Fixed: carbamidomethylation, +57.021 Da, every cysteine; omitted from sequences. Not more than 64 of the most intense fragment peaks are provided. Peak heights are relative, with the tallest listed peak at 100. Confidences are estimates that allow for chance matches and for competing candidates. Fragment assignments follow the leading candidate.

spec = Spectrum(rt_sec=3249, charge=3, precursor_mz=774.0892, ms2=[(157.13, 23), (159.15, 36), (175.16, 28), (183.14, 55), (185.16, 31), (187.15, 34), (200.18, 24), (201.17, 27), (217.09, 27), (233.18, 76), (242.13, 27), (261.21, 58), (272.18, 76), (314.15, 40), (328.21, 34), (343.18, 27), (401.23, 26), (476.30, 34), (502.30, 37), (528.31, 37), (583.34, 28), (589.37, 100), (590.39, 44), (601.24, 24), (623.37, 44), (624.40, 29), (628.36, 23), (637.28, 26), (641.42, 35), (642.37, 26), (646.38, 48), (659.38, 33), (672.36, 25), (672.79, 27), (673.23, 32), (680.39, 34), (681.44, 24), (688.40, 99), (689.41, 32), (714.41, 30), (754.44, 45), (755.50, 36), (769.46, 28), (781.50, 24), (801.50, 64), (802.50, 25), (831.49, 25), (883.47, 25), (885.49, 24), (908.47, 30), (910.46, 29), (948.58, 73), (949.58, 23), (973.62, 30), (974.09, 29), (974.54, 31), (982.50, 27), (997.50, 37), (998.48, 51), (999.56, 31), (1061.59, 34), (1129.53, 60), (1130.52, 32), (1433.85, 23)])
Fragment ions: 157.13 -> y1-H2O | 175.16 -> y1 | 183.14 -> b2-H2O | 201.17 -> b2 | 272.18 -> y2 | 314.15 -> b3-H2O | 401.23 -> y3 | 502.30 -> y4 | 528.31 -> b5-H2O | 589.37 -> y5 | 590.39 -> y5 13C | 641.42 -> b6-H2O | 659.38 -> b6 | 688.40 -> y6 | 689.41 -> y6 13C | 801.50 -> y7 | 802.50 -> y7 13C | 831.49 -> y15^2 | 910.46 -> b17^2 | 948.58 -> y8 | 949.58 -> y8 13C | 1061.59 -> y9
Sequence: VTMITIPISSSELFLVSTEPR
Match probability: 99%
Other possibilities: none in contention
Mods: none | Monoisotopic mass: 2319.2396 Da | Cleavages seen: 11 of 20 | Protein: Roadblock/LAMTOR2 domain-containing protein (Nmar_0589, A9A356) | Taxon: Nitrosopumilus maritimus | Residues the ladder does not order: V1-T2, M3-I6, P7-E12

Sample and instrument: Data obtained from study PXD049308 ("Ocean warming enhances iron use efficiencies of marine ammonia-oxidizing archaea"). Sample: Nitrosopumilus maritimus SCM1. The sample: strain: SCM1; material: whole cells; medium: trace metal clean medium with 1 mM ammonia. Proteins were proteolysed with trypsin. MS instrument: Orbitrap Fusion. Fragment masses are of low resolution, good to about 0.5 m/z.